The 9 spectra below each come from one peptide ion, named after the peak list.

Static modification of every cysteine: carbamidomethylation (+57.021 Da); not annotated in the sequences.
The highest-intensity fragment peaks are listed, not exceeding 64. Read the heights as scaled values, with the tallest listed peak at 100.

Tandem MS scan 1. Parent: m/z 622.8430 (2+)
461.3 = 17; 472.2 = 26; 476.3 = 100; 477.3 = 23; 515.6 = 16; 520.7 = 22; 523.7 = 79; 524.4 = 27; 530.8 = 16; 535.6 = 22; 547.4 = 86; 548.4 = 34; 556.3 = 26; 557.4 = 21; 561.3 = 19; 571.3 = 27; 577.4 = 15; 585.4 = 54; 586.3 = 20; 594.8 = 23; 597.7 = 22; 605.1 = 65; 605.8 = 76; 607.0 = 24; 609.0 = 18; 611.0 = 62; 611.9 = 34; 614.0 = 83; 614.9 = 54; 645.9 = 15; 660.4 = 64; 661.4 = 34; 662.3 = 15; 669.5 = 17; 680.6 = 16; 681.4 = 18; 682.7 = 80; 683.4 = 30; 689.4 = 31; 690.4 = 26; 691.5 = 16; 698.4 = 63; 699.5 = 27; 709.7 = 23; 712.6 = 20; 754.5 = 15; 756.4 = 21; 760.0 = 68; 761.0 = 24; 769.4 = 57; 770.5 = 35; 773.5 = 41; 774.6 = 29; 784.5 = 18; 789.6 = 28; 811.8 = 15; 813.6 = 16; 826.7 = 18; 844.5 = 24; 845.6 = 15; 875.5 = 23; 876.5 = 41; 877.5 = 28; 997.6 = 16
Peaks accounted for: 476.3 y4 | 547.4 y5 +A | 660.4 y6 +L | 773.5 y7 +L | 844.5 y8 +A | 472.2 b5 | 585.4 b6 +L | 698.4 b7 +L | 769.4 b8 +A | 997.6 b10 +DI | 614.0 precursor-H2O++ | 477.3 y4 iso1 | 548.4 y5 iso1 | 586.3 b6 iso1 | 661.4 y6 iso1 | 699.5 b7 iso1 | 770.5 b8 iso1 | 845.6 y8 iso1
Peptide: AAEEALLADITK
Chance of being right: 0.99
Molecular formula: C54H93N13O20 | Taxon: Chlamydomonas reinhardtii

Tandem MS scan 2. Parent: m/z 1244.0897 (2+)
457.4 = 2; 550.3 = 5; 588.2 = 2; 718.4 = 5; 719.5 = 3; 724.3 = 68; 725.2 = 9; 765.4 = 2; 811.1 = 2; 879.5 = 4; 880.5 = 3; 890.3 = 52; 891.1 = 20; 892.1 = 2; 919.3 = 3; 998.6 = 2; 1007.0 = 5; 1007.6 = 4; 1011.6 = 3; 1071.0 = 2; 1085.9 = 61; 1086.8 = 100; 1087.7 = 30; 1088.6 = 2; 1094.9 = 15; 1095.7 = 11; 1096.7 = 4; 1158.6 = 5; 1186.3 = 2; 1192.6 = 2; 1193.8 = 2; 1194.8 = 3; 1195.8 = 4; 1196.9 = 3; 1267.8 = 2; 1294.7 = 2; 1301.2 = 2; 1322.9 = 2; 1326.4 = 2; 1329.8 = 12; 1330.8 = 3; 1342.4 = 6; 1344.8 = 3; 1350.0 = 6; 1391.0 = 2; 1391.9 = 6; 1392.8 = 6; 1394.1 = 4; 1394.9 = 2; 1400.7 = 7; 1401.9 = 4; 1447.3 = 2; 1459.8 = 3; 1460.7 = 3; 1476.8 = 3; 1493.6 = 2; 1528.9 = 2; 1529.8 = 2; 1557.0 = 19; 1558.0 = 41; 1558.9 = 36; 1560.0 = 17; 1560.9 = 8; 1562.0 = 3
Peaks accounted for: 588.2 y5 | 1329.8 y13 | 1400.7 y14 +A | 1528.9 y15 +Q | 1158.6 b11 | 1330.8 y13 iso1 | 1401.9 y14 iso1 | 1529.8 y15 iso1
Peptide: FGAAQPQMQQAPTGNAGLMMPNAR
Chance of being right: 0.90
Molecular formula: C104H167N33O32S3 | Taxon: Chlamydomonas reinhardtii

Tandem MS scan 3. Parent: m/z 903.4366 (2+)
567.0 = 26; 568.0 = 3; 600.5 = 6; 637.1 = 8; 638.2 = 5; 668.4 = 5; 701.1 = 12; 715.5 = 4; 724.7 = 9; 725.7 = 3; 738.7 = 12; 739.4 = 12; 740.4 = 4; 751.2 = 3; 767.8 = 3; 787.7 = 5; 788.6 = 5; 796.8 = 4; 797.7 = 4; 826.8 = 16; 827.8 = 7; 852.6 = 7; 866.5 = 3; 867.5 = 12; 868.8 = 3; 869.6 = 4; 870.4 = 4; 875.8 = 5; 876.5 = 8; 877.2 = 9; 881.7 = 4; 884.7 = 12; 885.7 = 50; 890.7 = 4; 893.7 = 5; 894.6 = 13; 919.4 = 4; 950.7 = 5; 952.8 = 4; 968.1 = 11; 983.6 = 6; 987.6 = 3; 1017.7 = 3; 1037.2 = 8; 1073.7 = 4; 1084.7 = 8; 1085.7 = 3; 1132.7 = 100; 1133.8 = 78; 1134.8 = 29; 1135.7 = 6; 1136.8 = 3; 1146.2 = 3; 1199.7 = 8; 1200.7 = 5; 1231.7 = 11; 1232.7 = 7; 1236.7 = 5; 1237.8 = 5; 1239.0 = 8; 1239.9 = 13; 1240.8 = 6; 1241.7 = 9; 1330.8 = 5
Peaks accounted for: 668.4 y6 | 852.6 y8 +LA | 983.6 y9 +M | 1084.7 y10 +T | 1231.7 y11 +F | 1330.8 y12 +V | 894.6 precursor-H2O++ | 1085.7 y10 iso1 | 1232.7 y11 iso1
Peptide: TCDVVFTMLAHDAAVR
Chance of being right: 0.90
Molecular formula: C77H124N22O24S2 | Taxon: Chlamydomonas reinhardtii

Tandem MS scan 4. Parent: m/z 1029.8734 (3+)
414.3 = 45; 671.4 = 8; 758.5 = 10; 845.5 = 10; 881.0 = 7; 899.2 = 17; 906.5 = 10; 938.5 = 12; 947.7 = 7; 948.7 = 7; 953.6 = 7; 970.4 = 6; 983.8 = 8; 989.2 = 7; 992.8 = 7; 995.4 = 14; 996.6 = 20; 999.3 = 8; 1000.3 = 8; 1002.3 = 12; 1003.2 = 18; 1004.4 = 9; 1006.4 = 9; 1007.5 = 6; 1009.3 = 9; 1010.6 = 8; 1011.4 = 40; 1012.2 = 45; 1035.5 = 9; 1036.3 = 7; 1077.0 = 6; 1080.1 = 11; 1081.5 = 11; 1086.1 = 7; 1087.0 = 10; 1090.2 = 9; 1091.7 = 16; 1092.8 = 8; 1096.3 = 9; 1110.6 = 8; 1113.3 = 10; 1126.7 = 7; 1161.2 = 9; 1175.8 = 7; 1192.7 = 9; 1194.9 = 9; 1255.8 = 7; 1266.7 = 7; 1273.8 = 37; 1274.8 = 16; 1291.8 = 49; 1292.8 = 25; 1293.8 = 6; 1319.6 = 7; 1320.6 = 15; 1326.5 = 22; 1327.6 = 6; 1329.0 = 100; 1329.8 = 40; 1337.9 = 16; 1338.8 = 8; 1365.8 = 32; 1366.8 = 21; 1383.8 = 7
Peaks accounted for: 414.3 y4 | 671.4 y7 +GTV | 758.5 y8 +S | 845.5 y9 +S | 1194.9 y11 +YW | 899.2 y17++ | 999.3 y19++ +TV | 1077.0 y21++ +GV | 1320.6 y26++ | 992.8 b11 | 1091.7 b12 +V | 1192.7 b13 +T | 1291.8 b14 +V | 947.7 b20++ | 1337.9 b27++ | 1273.8 b14-H2O | 1113.3 b22-H2O++ | 1329.0 b27-H2O++ | 1092.8 b12 iso1 | 1274.8 b14-H2O iso1 | 1292.8 b14 iso1
Peptide: FGAATSSILSGVTVPATYAVYWSSGTVPAVK
Chance of being right: 0.90
Molecular formula: C143H219N33O43 | Taxon: Chlamydomonas reinhardtii

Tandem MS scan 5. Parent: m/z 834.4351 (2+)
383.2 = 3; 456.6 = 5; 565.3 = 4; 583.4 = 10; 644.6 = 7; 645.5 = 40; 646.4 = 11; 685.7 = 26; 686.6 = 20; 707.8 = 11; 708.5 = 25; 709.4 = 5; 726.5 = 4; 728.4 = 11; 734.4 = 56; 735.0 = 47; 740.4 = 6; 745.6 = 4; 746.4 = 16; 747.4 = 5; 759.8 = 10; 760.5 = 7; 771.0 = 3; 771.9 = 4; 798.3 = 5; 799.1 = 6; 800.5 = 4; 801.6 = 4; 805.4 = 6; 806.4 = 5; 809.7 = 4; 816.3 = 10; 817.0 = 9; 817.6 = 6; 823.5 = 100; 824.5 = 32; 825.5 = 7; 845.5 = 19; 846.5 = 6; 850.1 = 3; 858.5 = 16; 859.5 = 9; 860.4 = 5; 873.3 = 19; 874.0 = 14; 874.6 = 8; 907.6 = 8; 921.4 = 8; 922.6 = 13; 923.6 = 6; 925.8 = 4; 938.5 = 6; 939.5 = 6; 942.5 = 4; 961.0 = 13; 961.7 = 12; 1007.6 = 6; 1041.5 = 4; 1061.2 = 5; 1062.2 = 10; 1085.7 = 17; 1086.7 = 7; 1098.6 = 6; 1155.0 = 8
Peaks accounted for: 726.5 y7 | 823.5 y8 +P | 922.6 y9 +V | 1085.7 y10 +Y | 734.4 y14++ | 583.4 b6 | 746.4 b7 +Y | 845.5 b8 +V | 942.5 b9 +P | 805.4 y8-H2O | 565.3 b6-H2O | 728.4 b7-H2O | 747.4 b7 iso1 | 824.5 y8 iso1 | 846.5 b8 iso1 | 923.6 y9 iso1 | 1086.7 y10 iso1
Peptide: VTPEGVYVPPPPSNSK
Chance of being right: 0.90
Molecular formula: C76H118N18O24 | Taxon: Chlamydomonas reinhardtii

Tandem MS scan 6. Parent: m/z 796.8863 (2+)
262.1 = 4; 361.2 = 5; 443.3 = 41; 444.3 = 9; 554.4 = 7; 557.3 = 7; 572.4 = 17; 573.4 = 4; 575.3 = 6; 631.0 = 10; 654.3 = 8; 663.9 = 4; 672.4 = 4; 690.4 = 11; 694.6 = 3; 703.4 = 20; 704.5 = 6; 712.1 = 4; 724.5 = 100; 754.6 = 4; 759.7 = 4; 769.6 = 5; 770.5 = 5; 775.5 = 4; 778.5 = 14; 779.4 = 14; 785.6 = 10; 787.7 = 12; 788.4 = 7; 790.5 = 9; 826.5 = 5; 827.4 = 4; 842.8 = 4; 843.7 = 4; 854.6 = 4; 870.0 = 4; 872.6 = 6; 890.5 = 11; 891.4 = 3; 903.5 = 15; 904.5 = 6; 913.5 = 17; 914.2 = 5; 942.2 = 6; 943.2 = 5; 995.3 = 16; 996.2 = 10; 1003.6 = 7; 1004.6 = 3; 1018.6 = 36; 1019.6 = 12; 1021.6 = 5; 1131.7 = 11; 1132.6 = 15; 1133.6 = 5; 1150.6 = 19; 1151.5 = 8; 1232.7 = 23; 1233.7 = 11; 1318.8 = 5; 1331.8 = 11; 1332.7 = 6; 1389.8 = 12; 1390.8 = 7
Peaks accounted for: 443.3 y5 | 572.4 y6 +E | 703.4 y7 +M | 790.5 y8 +S | 903.5 y9 +L | 1018.6 y10 +D | 1131.7 y11 +L | 1232.7 y12 +T | 1331.8 y13 +V | 262.1 b2 +TC | 361.2 b3 +V | 575.3 b5 +TL | 690.4 b6 +D | 890.5 b8 +LS | 1021.6 b9 +M | 1150.6 b10 +E | 1318.8 b12 +PA | 1389.8 b13 +A | 554.4 y6-H2O | 557.3 b5-H2O | 672.4 b6-H2O | 785.6 b7-H2O | 872.6 b8-H2O | 1003.6 b9-H2O | 1132.6 b10-H2O | 775.5 a7 | 573.4 y6 iso1 | 704.5 y7 iso1 | 891.4 b8 iso1 | 904.5 y9 iso1 | 1019.6 y10 iso1 | 1133.6 b10-H2O iso1 | 1151.5 b10 iso1 | 1233.7 y12 iso1 | 1332.7 y13 iso1 | 1390.8 b13 iso1
Peptide: TCVTLDLSMEPAAGK
Chance of being right: 0.99
Molecular formula: C66H113N17O24S2 | Taxon: Chlamydomonas reinhardtii

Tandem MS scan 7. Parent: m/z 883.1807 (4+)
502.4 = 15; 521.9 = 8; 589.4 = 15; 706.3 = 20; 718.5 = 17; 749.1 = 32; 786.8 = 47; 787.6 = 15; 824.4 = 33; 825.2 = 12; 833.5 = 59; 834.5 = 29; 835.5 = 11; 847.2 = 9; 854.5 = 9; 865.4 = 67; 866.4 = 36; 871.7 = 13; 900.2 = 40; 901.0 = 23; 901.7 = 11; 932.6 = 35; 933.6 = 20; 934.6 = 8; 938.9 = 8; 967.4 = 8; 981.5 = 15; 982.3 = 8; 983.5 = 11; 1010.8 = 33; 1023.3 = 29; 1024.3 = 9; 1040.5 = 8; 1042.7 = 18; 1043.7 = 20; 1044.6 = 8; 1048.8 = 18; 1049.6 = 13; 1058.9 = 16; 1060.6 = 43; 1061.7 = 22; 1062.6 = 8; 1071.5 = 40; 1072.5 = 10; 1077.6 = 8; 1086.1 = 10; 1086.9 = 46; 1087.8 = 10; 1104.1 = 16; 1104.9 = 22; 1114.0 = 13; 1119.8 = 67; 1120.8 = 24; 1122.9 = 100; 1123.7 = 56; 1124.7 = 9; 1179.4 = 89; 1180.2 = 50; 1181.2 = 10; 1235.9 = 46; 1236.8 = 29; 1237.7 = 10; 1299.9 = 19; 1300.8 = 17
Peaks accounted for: 589.4 y5 | 718.5 y6 +E | 833.5 y7 +D | 932.6 y8 +V | 1060.6 y9 +Q | 1023.3 b18++ | 1058.9 b19++ +A | 706.3 b19+++ | 1122.9 b20++ +Q | 749.1 b20+++ | 1179.4 b21++ +L | 786.8 b21+++ | 1235.9 b22++ +L | 824.4 b22+++ | 1299.9 b23++ +Q | 981.5 b26+++ +VDE | 502.4 y4 or b4 | 900.2 b24+++ or b16-H2O++ | 834.5 y7 iso1 | 933.6 y8 iso1 | 1061.7 y9 iso1
Peptide: DKEEIFEVGDEGMSLHDLAQLLQVDESDIVR
Chance of being right: 0.99
Molecular formula: C151H241N39O56S | Taxon: Chlamydomonas reinhardtii

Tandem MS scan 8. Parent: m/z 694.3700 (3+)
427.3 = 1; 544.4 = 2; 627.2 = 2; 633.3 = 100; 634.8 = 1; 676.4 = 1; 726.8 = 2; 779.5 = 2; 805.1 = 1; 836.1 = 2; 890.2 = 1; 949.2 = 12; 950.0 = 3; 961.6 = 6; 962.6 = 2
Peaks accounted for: 949.2 y19++ | 633.3 y19+++ | 627.2 y19-H2O+++
Peptide: LAPELDAAIERGDSVAVAGAR
Chance of being right: 0.90
Molecular formula: C88H149N27O31 | Taxon: Chlamydomonas reinhardtii

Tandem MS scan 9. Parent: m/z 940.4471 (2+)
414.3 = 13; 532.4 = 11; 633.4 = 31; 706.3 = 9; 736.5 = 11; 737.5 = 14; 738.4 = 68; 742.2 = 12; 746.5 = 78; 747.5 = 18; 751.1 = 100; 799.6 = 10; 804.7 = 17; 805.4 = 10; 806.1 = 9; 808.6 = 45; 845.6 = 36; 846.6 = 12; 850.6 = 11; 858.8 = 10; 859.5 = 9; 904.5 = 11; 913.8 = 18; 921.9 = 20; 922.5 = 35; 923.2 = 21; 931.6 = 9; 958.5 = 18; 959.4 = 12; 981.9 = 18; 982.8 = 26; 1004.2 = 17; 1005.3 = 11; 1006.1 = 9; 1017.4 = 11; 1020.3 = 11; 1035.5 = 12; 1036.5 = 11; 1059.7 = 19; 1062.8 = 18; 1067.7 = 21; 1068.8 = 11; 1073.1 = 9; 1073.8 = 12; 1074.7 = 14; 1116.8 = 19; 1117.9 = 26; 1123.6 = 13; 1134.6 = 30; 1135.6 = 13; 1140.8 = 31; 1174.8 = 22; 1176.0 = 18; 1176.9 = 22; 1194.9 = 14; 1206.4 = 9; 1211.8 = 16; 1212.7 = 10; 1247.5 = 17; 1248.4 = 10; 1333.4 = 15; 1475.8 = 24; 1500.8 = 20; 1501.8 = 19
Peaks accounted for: 532.4 y4 | 633.4 y5 +T | 746.5 y6 +L | 845.6 y7 +V | 958.5 y8 +L | 1059.7 y9 +T | 1174.8 y10 +D | 1500.8 y13 +PND | 751.1 y13++ | 808.6 y14++ +D | 706.3 b6 | 922.5 b8 +DT | 1035.5 b9 +L | 1134.6 b10 +V | 1247.5 b11 +L | 904.5 b8-H2O | 1017.4 b9-H2O | 931.6 precursor-H2O++ | 747.5 y6 iso1 | 846.6 y7 iso1 | 959.4 y8 iso1 | 1135.6 b10 iso1 | 1248.4 b11 iso1 | 1501.8 y13 iso1
Peptide: YTDPNDDTLVLTDLER
Chance of being right: 0.99
Molecular formula: C80H126N20O32 | Taxon: Chlamydomonas reinhardtii

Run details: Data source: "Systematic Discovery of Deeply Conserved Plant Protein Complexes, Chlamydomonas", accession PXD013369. Sample from Chlamydomonas reinhardtii. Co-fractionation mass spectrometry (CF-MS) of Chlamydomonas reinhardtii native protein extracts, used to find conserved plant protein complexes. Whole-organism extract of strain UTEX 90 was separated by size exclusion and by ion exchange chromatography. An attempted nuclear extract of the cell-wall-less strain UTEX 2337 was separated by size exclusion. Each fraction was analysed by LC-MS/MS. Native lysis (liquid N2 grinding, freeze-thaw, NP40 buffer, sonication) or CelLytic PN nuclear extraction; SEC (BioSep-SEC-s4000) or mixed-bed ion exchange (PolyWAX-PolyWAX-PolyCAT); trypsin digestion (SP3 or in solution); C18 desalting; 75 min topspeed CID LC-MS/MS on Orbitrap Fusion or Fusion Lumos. Experimental condition: run type: fraction series; strain: UTEX 2337 (cell wall-less); material: whole cells; extract: nuclear extract (CelLytic PN kit); method: size exclusion fractionation (BioSep-SEC-s4000), Orbitrap Fusion; fraction: 27. Proteolysis: trypsin. Fragment m/z values are accurate only to about 0.5.